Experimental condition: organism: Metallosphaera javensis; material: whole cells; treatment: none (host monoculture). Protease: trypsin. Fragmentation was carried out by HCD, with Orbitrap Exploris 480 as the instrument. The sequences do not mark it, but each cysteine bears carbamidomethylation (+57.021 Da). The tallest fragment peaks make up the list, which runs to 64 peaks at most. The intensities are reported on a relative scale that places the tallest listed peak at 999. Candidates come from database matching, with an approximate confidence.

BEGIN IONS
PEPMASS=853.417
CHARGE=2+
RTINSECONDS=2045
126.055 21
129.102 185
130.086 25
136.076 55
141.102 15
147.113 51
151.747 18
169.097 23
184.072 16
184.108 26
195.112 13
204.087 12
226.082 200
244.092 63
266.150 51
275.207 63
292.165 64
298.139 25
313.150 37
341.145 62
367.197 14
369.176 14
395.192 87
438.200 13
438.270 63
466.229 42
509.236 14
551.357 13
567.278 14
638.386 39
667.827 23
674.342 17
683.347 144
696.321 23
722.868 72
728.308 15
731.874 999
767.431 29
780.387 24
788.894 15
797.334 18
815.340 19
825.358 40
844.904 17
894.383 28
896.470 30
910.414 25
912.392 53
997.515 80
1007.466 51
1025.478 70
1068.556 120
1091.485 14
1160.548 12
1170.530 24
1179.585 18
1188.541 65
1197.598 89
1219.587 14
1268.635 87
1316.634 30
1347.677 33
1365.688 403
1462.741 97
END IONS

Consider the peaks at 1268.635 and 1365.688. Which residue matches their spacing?
The gap equals 97.053 and corresponds to proline (P), which has a residue mass of 97.053.

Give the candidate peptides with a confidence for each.
[Acetyl]-SNPPAEATEESIYKK (very strong)

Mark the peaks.
129.102: y1-H2O; 130.086: y1-NH3; 136.076: Imm-Y; 141.102: internal-PA-CO; 147.113: y1; 169.097: internal-PA; 195.112: internal-PP; 226.082: b2-H2O; 244.092: b2; 266.150: internal-PPA; 275.207: y2; 292.165: internal-YK; 298.139: internal-PAE; 313.150: a3; 341.145: b3; 369.176: internal-PAEA; 395.192: internal-PPAE; 438.200: b4; 438.270: y3; 466.229: internal-PPAEA; 509.236: b5; 551.357: y4; 567.278: internal-PPAEAT; 638.386: y5; 674.342: y12-H2O++; 683.347: y12++; 722.868: y13-H2O++; 731.874: y13++; 767.431: y6; 780.387: y14-NH3++; 788.894: y14++; 844.904: precursor-NH3++; 896.470: y7; 997.515: y8; 1068.556: y9; 1179.585: y10-H2O; 1197.598: y10; 1268.635: y11; 1347.677: y12-H2O; 1365.688: y12; 1462.741: y13

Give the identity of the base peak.
What appears at m/z 731.874 is y13++, namely the last 13 residues (PPAEATEESIYKK), charge 2+.

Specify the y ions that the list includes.
y1, y2, y3, y4, y5, y6, y7, y8, y9, y10, y11, y12, y13 and y14.